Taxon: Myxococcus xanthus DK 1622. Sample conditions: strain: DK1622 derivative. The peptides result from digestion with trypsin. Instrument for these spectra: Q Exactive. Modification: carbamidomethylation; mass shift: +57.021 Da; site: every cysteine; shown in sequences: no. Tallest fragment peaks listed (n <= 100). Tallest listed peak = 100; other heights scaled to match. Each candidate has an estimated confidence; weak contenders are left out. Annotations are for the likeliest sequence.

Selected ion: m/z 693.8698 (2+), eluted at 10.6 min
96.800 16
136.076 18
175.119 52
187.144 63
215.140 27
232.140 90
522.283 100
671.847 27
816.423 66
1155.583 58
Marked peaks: 175.119 y1 +R | 232.140 y2 +G | 816.423 y8 | 522.283 y10^2 +AR | 215.140 b2 +TL | 187.144 a2
Proposed peptide: TLEARPVTASEGR
Posterior probability: 90%
Other candidates: none close
PTMs: none
Molecular formula: C57H99N19O21
Share of listed intensity explained: 77%
Cleavages seen: 5 of 12
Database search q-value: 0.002
Species: Myxococcus xanthus